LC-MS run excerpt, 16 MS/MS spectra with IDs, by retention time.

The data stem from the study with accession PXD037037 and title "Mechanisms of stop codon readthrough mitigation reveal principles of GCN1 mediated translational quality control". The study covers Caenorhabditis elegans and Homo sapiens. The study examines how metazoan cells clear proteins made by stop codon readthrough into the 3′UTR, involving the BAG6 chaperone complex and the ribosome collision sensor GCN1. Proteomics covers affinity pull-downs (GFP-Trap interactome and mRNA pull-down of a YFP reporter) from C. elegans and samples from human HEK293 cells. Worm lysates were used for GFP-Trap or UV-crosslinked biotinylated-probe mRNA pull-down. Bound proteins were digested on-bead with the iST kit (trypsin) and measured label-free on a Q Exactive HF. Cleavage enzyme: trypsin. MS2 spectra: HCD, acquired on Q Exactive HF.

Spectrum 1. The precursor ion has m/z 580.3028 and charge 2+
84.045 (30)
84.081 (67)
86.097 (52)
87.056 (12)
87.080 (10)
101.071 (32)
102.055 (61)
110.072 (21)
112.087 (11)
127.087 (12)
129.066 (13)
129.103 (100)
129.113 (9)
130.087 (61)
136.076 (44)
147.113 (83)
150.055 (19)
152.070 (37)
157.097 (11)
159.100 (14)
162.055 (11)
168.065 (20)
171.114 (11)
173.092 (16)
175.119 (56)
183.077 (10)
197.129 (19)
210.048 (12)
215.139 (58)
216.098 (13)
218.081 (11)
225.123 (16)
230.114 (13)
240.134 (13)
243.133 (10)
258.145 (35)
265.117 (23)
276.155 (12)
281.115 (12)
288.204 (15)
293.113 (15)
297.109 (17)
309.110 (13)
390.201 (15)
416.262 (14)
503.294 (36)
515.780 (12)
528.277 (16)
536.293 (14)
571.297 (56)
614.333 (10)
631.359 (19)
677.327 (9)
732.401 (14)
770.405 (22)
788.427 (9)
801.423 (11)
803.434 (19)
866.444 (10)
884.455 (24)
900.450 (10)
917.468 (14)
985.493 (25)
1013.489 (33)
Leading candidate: ELERLENEK
Posterior probability: 0.99
Calculated mass: 1158.5881 Da | Precursor mass error: +2.6 ppm | Neutral mass: 1158.591 Da
What each peak is: 84.045 [imm. E-H2O], 84.081 [imm. K-NH3], 86.097 [imm. L/I], 87.056 [imm. N], 102.055 [a1], 112.087 [imm. R-NH3], 129.103 [y1-H2O], 129.113 [imm. R], 130.087 [y1-NH3], 147.113 [y1], 215.139 [a2], 225.123 [b2-H2O], 243.133 [b2], 258.145 [y2-H2O], 276.155 [y2], 390.201 [y3], 515.780 [y8(2+)], 528.277 [b4], 571.297 [prec-H2O(2+)], 770.405 [b6], 788.427 [y6], 866.444 [b7-H2O], 884.455 [b7], 900.450 [y7-NH3], 917.468 [y7], 985.493 [a8], 1013.489 [b8]

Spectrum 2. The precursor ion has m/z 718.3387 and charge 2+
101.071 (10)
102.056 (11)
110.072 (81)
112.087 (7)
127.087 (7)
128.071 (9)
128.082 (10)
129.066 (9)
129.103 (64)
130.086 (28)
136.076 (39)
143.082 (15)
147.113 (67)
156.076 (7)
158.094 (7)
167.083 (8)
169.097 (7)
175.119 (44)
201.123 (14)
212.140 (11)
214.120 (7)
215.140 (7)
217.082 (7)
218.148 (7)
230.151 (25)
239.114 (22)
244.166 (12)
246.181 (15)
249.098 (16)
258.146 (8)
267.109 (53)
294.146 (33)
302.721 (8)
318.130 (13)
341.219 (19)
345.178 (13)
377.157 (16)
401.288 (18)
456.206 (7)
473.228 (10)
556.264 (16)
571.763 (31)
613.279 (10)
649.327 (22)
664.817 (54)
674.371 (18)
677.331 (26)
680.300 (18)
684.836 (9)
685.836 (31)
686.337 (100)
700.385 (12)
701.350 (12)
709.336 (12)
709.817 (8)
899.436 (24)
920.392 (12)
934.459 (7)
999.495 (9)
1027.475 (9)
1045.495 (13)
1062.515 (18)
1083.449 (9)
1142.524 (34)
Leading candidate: HRFDTLEQDM(+15.99)K
Posterior probability: 0.95
Calculated mass: 1434.6562 Da | Precursor mass error: +4.7 ppm | Neutral mass: 1434.663 Da
What each peak is: 101.071 [imm. Q], 102.056 [imm. E], 110.072 [imm. H], 112.087 [imm. R-NH3], 129.103 [y1-H2O], 130.086 [y1-NH3], 147.113 [y1], 230.151 [y2-CH4SO], 294.146 [y2], 345.178 [y3-CH4SO], 556.264 [b4], 571.763 [b9(2+)], 686.337 [prec-CH4SO(2+)], 709.336 [prec-H2O(2+)], 709.817 [prec-NH3(2+)], 899.436 [b7], 1142.524 [b9]

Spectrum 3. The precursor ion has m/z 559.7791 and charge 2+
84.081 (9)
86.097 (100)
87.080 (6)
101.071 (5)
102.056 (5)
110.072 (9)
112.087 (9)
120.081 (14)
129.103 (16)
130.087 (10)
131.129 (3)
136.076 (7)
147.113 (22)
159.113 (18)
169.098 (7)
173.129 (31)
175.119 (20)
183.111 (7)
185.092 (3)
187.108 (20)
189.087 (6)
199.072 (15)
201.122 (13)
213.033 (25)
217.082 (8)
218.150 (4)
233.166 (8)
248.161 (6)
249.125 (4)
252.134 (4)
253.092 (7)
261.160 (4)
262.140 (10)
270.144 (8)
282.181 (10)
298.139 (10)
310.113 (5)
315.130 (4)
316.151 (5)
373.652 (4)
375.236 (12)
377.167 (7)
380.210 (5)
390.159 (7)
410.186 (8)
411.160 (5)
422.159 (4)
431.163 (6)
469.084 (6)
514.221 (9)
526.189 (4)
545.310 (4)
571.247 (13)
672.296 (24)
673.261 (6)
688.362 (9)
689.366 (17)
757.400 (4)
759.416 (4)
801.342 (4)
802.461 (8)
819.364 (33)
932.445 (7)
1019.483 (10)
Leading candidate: VSIFTGHDDK
Posterior probability: 0.99
Calculated mass: 1117.5404 Da | Precursor mass error: +2.9 ppm | Neutral mass: 1117.544 Da
What each peak is: 84.081 [imm. K-NH3], 86.097 [imm. L/I], 110.072 [imm. H], 120.081 [imm. F], 129.103 [y1-H2O], 130.087 [y1-NH3], 147.113 [y1], 159.113 [a2], 169.098 [b2-H2O], 173.129 [internal-SI-CO], 187.108 [b2], 201.122 [internal-SI], 233.166 [internal-IF-CO], 249.125 [internal-FT], 253.092 [internal-HD], 261.160 [internal-IF], 262.140 [y2], 282.181 [b3-H2O], 310.113 [internal-GHD], 377.167 [y3], 410.186 [y7(2+)], 411.160 [internal-TGHD], 514.221 [y4], 571.247 [y5], 672.296 [y6], 819.364 [y7], 932.445 [y8], 1019.483 [y9]

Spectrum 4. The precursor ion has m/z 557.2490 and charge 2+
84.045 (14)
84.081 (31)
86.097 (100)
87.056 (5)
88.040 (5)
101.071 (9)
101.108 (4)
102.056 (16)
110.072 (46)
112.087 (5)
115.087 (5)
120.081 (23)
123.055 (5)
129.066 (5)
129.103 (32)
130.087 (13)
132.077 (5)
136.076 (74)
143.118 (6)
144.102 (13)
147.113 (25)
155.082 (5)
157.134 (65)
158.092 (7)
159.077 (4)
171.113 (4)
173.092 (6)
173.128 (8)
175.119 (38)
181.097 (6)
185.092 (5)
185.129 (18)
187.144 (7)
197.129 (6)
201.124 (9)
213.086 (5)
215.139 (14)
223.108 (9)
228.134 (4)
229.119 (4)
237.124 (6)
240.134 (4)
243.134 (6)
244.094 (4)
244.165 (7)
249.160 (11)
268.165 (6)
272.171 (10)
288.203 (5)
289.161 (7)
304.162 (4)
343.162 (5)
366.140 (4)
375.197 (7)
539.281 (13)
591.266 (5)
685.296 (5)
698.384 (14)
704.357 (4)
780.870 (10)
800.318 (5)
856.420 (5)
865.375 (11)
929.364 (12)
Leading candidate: AIEDM(+15.99)YAER
Posterior probability: 0.99
Calculated mass: 1112.4808 Da | Precursor mass error: +2.4 ppm | Neutral mass: 1112.483 Da
What each peak is: 84.045 [imm. E-H2O], 86.097 [imm. L/I], 88.040 [imm. D], 102.056 [imm. E], 112.087 [imm. R-NH3], 136.076 [imm. Y], 157.134 [a2], 158.092 [y1-NH3], 175.119 [y1], 185.129 [b2], 304.162 [y2], 375.197 [y3], 685.296 [y5], 800.318 [y6], 929.364 [y7]

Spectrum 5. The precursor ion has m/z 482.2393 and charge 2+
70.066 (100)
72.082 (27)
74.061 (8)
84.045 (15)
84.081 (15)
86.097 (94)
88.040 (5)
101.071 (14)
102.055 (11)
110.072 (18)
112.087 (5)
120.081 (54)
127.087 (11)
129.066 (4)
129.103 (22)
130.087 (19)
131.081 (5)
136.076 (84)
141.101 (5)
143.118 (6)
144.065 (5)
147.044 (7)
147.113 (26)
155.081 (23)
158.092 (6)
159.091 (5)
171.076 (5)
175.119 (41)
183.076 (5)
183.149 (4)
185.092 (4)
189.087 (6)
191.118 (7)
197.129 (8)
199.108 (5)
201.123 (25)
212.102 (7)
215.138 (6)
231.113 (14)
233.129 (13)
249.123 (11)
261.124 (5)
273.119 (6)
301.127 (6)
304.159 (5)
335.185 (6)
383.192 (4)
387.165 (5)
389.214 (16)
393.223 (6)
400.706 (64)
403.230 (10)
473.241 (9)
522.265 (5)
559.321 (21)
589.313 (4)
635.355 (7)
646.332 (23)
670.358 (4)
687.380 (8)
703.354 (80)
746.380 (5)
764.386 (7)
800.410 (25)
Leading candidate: YPGGWVER
Posterior probability: 0.99
Calculated mass: 962.4610 Da | Precursor mass error: +3.1 ppm | Neutral mass: 962.464 Da
What each peak is: 70.066 [imm. P], 72.082 [imm. V], 84.045 [imm. E-H2O], 102.055 [imm. E], 112.087 [imm. R-NH3], 127.087 [internal-PG-CO], 136.076 [imm. Y], 155.081 [internal-PG], 158.092 [y1-NH3], 159.091 [imm. W], 175.119 [y1], 212.102 [internal-PGG], 233.129 [a2], 261.124 [b2], 301.127 [internal-GGW], 304.159 [y2], 400.706 [y7(2+)], 403.230 [y3], 589.313 [y4], 646.332 [y5], 703.354 [y6], 800.410 [y7]

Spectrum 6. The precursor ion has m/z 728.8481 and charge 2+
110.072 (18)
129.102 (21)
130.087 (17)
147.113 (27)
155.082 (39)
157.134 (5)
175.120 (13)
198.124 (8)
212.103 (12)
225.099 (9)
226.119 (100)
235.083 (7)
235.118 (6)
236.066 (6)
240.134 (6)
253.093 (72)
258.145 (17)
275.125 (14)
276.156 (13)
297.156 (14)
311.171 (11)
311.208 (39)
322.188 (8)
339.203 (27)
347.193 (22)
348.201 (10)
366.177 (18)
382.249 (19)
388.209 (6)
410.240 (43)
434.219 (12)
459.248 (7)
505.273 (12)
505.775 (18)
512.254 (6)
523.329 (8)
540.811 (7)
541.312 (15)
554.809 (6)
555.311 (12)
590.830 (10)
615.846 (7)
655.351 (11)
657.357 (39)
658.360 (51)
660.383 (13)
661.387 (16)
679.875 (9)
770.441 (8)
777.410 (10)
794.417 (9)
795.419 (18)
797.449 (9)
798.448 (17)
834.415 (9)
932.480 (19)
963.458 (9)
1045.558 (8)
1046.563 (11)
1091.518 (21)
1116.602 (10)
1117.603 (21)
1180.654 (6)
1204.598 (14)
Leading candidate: DHIQETLADQMR
Posterior probability: 0.99
Calculated mass: 1455.6776 Da | Precursor mass error: +2.8 ppm | Neutral mass: 1455.682 Da
What each peak is: 110.072 [imm. H], 175.120 [y1], 225.099 [a2], 235.083 [b2-H2O], 253.093 [b2], 366.177 [b3], 434.219 [y3], 834.415 [y7], 963.458 [y8], 1091.518 [y9], 1204.598 [y10]

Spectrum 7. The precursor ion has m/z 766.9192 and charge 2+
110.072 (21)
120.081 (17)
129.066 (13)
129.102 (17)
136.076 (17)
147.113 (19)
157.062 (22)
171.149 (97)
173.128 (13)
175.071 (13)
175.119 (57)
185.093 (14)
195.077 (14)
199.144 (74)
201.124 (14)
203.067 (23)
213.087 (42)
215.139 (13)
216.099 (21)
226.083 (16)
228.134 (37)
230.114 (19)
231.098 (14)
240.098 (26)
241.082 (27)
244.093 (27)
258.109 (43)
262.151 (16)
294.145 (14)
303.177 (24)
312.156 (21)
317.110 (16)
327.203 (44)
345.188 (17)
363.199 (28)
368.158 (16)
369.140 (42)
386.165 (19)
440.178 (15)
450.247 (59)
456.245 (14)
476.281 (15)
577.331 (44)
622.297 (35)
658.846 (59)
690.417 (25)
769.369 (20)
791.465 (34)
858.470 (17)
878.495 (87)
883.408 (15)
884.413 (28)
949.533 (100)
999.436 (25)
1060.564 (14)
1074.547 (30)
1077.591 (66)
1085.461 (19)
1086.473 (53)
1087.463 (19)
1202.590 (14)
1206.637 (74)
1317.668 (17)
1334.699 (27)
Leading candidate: VVQEQASTLTLTSR
Posterior probability: 0.99
Calculated mass: 1531.8206 Da | Precursor mass error: +2.1 ppm | Neutral mass: 1531.824 Da
What each peak is: 171.149 [a2], 175.119 [y1], 199.144 [b2], 215.139 [internal-TL], 228.134 [internal-VQ], 230.114 [internal-QE-CO], 240.098 [internal-QE-H2O], 258.109 [internal-QE], 262.151 [y2], 327.203 [b3], 345.188 [y3-H2O], 363.199 [y3], 368.158 [internal-QEQ-H2O], 386.165 [internal-QEQ], 456.245 [b4], 476.281 [y4], 577.331 [y5], 658.846 [y12-H2O(2+)], 690.417 [y6], 791.465 [y7], 878.495 [y8], 949.533 [y9], 1060.564 [y10-NH3], 1077.591 [y10], 1206.637 [y11], 1317.668 [y12-NH3], 1334.699 [y12]

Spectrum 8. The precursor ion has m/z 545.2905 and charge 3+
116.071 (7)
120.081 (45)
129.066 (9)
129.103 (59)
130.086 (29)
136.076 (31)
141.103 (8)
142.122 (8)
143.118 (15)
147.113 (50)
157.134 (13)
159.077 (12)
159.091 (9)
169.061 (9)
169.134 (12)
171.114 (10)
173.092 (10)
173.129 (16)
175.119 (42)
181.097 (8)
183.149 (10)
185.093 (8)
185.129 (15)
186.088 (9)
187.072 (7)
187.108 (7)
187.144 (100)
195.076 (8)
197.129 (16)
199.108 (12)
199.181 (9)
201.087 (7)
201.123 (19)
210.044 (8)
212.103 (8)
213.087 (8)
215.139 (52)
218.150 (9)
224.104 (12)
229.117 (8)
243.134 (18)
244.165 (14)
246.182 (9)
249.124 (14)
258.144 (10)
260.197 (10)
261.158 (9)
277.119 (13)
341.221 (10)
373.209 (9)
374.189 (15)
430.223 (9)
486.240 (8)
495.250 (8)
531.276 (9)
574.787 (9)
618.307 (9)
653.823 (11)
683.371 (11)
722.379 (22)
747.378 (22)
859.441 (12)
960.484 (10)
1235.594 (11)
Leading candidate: TILASSTTHYEGVVR
Posterior probability: 0.99
Calculated mass: 1632.8471 Da | Precursor mass error: +1.6 ppm | Neutral mass: 1632.850 Da
What each peak is: 136.076 [imm. Y], 175.119 [y1], 187.144 [a2], 197.129 [b2-H2O], 215.139 [b2], 430.223 [y7(2+)], 531.276 [y9(2+)], 574.787 [y10(2+)], 618.307 [y11(2+)], 653.823 [y12(2+)], 722.379 [y6], 859.441 [y7], 960.484 [y8], 1235.594 [y11]

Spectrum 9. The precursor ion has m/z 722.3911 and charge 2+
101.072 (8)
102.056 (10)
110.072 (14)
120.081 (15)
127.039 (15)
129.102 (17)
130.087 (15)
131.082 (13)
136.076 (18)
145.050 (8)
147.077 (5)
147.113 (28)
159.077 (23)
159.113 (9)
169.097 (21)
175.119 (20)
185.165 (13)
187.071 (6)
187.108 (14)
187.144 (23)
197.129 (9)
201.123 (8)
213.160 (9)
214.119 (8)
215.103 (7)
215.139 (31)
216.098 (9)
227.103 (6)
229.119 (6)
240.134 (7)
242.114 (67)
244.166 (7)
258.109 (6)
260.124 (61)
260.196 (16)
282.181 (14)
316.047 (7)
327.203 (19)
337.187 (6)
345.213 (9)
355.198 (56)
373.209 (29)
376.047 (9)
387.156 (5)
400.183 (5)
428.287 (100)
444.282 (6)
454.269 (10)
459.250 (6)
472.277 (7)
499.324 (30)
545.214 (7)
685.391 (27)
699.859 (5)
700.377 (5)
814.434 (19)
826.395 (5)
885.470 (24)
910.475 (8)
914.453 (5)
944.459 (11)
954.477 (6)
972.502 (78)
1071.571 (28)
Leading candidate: SATLVSAEGEAPAIK
Posterior probability: 0.99
Calculated mass: 1442.7617 Da | Precursor mass error: +4.1 ppm | Neutral mass: 1442.768 Da
What each peak is: 102.056 [imm. E], 129.102 [y1-H2O], 130.087 [y1-NH3], 131.082 [a2], 147.113 [y1], 159.077 [b2], 159.113 [internal-VS-CO], 169.097 [internal-AP], 185.165 [internal-LV-CO], 187.071 [internal-EG], 187.108 [internal-VS], 187.144 [internal-TL-CO], 197.129 [internal-TL-H2O], 213.160 [internal-LV], 215.139 [internal-TL], 240.134 [internal-APA], 242.114 [b3-H2O], 258.109 [internal-AEG], 260.124 [b3], 260.196 [y2], 282.181 [internal-PAI], 345.213 [a4], 355.198 [b4-H2O], 373.209 [b4], 428.287 [y4], 444.282 [a5], 454.269 [b5-H2O], 472.277 [b5], 499.324 [y5], 685.391 [y7], 814.434 [y8], 885.470 [y9], 972.502 [y10], 1071.571 [y11]

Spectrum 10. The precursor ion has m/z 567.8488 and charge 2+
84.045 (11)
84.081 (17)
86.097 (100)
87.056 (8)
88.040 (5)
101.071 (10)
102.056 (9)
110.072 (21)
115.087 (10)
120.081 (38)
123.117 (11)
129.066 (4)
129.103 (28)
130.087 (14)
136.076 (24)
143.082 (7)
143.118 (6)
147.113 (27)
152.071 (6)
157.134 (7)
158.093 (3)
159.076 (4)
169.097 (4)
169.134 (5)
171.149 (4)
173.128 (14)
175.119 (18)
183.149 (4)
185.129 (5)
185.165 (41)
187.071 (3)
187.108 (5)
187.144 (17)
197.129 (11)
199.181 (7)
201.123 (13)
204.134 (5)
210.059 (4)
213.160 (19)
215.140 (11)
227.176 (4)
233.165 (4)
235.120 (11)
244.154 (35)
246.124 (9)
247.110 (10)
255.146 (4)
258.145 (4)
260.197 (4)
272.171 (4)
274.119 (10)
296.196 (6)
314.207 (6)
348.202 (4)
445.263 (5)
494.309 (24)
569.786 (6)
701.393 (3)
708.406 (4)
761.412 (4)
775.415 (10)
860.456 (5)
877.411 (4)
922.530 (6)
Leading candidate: LVTIVDPHIK
Posterior probability: 0.99
Calculated mass: 1133.6808 Da | Precursor mass error: +1.9 ppm | Neutral mass: 1133.683 Da
What each peak is: 84.081 [imm. K-NH3], 86.097 [imm. L/I], 88.040 [imm. D], 110.072 [imm. H], 129.103 [y1-H2O], 130.087 [y1-NH3], 147.113 [y1], 185.165 [a2], 213.160 [b2], 260.197 [y2], 296.196 [b3-H2O], 314.207 [b3], 348.202 [internal-PHI], 494.309 [y4], 708.406 [y6], 922.530 [y8]

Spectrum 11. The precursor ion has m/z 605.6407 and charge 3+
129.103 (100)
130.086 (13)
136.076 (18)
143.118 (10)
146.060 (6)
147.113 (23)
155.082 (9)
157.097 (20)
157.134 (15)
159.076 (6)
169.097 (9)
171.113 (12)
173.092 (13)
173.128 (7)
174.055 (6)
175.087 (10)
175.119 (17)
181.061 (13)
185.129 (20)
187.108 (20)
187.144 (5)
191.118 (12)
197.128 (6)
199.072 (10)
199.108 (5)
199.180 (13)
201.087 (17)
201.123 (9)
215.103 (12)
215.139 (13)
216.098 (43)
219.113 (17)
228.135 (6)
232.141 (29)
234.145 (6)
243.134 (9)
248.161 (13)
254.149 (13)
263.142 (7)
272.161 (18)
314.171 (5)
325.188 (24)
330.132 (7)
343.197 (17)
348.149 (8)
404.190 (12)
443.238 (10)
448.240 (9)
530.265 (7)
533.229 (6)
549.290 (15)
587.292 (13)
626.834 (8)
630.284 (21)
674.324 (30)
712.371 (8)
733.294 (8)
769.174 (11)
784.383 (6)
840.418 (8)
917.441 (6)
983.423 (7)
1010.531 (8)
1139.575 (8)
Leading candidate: SQFAELEANLHQVNSK
Posterior probability: 0.90
Calculated mass: 1813.8959 Da | Precursor mass error: +2.4 ppm | Neutral mass: 1813.900 Da
What each peak is: 129.103 [y1-H2O], 130.086 [y1-NH3], 147.113 [y1], 199.072 [b2-NH3], 216.098 [b2], 234.145 [y2], 626.834 [y11(2+)], 712.371 [y6], 1010.531 [y9], 1139.575 [y10]

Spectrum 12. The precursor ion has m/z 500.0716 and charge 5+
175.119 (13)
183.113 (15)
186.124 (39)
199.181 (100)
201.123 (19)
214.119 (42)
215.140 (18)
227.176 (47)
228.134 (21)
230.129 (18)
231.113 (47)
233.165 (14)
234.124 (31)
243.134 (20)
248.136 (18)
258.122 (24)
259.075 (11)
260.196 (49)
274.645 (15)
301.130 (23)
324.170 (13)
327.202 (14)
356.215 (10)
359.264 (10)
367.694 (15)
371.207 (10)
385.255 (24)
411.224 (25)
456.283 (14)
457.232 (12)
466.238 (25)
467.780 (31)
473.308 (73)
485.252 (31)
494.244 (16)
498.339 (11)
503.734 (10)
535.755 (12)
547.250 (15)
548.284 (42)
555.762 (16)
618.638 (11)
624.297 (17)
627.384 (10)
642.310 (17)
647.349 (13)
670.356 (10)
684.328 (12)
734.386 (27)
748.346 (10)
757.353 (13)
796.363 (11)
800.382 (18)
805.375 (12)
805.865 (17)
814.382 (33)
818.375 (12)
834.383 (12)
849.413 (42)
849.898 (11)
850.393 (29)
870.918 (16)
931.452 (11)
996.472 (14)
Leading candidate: ILEVDHHSLINTTHENAVNVLK
Posterior probability: 0.90
Calculated mass: 2495.3132 Da | Precursor mass error: +3.4 ppm | Neutral mass: 2495.322 Da
What each peak is: 199.181 [a2], 227.176 [b2], 260.196 [y2], 327.202 [internal-NVL], 356.215 [b3], 359.264 [y3], 456.283 [y4-NH3], 457.232 [b8-H2O(2+)], 466.238 [b8(2+)], 473.308 [y4], 618.638 [b16(3+)], 642.310 [b17(3+)], 670.356 [y12(2+)], 931.452 [b8]
Looks chimeric with: QFINFDSVHYTK (3+, m/z 500.25): 411.224 [y3], 548.284 [y4], 647.349 [y5], 734.386 [y6], 849.413 [y7], 996.472 [y8]

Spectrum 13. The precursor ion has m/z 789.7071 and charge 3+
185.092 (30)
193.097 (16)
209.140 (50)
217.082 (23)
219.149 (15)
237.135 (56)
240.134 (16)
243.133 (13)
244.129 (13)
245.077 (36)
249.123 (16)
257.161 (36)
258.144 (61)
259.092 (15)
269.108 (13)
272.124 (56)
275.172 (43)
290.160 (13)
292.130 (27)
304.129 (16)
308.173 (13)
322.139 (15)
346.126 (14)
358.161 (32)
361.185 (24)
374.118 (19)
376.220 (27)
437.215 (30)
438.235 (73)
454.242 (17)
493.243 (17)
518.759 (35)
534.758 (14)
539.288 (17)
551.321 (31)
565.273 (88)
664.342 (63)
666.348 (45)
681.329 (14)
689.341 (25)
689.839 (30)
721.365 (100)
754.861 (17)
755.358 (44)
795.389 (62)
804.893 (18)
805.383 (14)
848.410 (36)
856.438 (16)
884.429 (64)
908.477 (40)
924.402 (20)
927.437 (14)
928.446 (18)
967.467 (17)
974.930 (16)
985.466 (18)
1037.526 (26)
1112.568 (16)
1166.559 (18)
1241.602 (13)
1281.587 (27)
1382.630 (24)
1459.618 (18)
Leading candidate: HVAEQVGYTTDEELEDLYQK
Posterior probability: 0.99
Calculated mass: 2366.0914 Da | Precursor mass error: +3.4 ppm | Neutral mass: 2366.099 Da
What each peak is: 209.140 [a2], 217.082 [internal-TD], 237.135 [b2], 243.133 [internal-EL], 245.077 [internal-DE], 257.161 [y2-H2O], 258.144 [y2-NH3], 259.092 [internal-EE], 275.172 [y2], 290.160 [b3-H2O], 292.130 [internal-YQ], 304.129 [internal-GYT-H2O], 308.173 [b3], 322.139 [internal-GYT], 346.126 [internal-TDE], 358.161 [internal-LED], 361.185 [b7(2+)], 374.118 [internal-DEE], 437.215 [b4], 438.235 [y3], 493.243 [b9(2+)], 534.758 [b10-H2O(2+)], 551.321 [y4], 565.273 [b5], 664.342 [b6], 666.348 [y5], 721.365 [b7], 795.389 [y6], 856.438 [a8], 884.429 [b8], 908.477 [y7], 967.467 [b9-H2O], 985.466 [b9], 1037.526 [y8], 1166.559 [y9], 1281.587 [y10], 1382.630 [y11]

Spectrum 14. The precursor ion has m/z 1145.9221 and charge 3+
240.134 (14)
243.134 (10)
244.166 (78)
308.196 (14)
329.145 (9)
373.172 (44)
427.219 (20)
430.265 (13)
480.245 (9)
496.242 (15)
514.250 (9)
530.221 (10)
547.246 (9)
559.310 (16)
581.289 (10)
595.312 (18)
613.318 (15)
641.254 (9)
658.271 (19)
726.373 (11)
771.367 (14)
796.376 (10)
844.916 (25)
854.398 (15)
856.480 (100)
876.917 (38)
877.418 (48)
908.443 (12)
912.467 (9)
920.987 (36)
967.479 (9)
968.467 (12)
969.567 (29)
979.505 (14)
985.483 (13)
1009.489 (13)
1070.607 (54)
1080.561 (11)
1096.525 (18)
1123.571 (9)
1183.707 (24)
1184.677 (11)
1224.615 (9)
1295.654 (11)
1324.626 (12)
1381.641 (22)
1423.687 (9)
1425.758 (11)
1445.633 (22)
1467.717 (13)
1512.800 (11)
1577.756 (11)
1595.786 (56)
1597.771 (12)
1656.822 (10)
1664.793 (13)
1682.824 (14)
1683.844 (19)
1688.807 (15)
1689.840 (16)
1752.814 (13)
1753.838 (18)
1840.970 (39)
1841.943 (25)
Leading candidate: IEEKPEGPVTSQTAGAPSGSSNQLTLPTVESVPK
Posterior probability: 0.90
Calculated mass: 3434.7417 Da | Precursor mass error: +0.8 ppm | Neutral mass: 3434.744 Da
What each peak is: 243.134 [b2], 244.166 [y2], 329.145 [internal-PSGS], 427.219 [internal-PTVE], 430.265 [y4], 480.245 [internal-PEGPV], 514.250 [internal-PTVES], 530.221 [internal-PSGSSN], 559.310 [y5], 581.289 [internal-PEGPVT], 613.318 [internal-PTVESV], 726.373 [b6], 856.480 [y8], 912.467 [y18-NH3(2+)], 920.987 [y18(2+)], 969.567 [y9], 979.505 [b9], 1070.607 [y10], 1080.561 [b10], 1183.707 [y11], 1295.654 [b12], 1467.717 [b14], 1577.756 [b16-H2O], 1595.786 [b16], 1840.970 [y18]

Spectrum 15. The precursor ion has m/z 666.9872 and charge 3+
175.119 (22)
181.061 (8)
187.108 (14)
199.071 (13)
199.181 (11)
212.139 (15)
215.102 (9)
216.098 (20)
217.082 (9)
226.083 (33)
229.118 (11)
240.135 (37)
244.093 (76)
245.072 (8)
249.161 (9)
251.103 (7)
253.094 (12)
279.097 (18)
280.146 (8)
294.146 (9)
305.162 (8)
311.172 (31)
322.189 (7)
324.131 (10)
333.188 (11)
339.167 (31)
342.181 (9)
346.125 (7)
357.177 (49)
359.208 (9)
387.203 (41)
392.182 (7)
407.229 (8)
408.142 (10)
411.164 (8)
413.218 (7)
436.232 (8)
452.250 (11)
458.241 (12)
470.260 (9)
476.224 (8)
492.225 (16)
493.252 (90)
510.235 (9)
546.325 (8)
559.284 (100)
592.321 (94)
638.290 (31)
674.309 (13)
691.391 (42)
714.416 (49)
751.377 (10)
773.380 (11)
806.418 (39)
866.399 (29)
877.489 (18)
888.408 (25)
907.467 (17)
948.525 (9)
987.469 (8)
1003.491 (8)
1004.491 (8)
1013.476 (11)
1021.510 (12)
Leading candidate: ENIIYDETNTDVVGNFR
Posterior probability: 0.99
Calculated mass: 1997.9330 Da | Precursor mass error: +3.4 ppm | Neutral mass: 1997.940 Da
What each peak is: 175.119 [y1], 187.108 [internal-DV-CO], 199.071 [internal-TD-H2O], 215.102 [internal-DV], 216.098 [a2], 217.082 [internal-TD], 226.083 [b2-H2O], 244.093 [b2], 251.103 [internal-YD-CO], 279.097 [internal-YD], 305.162 [y2-NH3], 322.189 [y2], 339.167 [b3-H2O], 346.125 [internal-DET], 357.177 [b3], 392.182 [internal-IYD], 408.142 [internal-YDE], 436.232 [y3], 452.250 [b4-H2O], 470.260 [b4], 476.224 [y4-NH3], 493.252 [y4], 592.321 [y5], 691.391 [y6], 806.418 [y7], 907.467 [y8], 1003.491 [y9-H2O], 1004.491 [y9-NH3], 1021.510 [y9]

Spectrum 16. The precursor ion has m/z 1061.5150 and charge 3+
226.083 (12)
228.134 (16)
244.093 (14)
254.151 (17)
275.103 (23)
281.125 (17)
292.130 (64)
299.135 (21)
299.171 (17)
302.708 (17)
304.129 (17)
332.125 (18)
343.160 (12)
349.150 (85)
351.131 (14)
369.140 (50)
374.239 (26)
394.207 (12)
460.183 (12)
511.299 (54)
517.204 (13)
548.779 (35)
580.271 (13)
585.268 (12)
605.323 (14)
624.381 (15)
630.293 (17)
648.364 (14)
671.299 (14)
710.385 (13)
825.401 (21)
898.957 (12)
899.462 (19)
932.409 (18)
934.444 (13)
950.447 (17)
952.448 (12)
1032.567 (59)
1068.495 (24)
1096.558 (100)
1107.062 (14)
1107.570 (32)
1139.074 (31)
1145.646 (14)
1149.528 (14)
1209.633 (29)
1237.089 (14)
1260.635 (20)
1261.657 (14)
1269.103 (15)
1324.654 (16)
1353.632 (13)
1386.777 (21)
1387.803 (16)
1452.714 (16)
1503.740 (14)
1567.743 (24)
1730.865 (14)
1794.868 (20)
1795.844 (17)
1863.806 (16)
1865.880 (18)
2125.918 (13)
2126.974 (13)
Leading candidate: GQYQGLSGDPNSLANLDQDLPNNM(+15.99)IHQVK
Posterior probability: 0.90
Calculated mass: 3181.5098 Da | Precursor mass error: +4.2 ppm | Neutral mass: 3181.523 Da
What each peak is: 281.125 [internal-PNS-H2O], 299.135 [internal-PNS], 299.171 [internal-QGL], 332.125 [b3-NH3], 343.160 [internal-NLD], 349.150 [b3], 374.239 [y3], 460.183 [b4-NH3], 511.299 [y4], 517.204 [b5-NH3], 548.779 [y9(2+)], 605.323 [y10(2+)], 624.381 [y5], 630.293 [b6-NH3], 1096.558 [y9], 1107.062 [y20-CH4SO(2+)], 1107.570 [y20-CH4SO(2+)+i], 1139.074 [y20(2+)], 1209.633 [y10], 1324.654 [y11], 1452.714 [y12], 1503.740 [y13-CH4SO], 1567.743 [y13], 1730.865 [y15-CH4SO], 1794.868 [y15], 1865.880 [y16]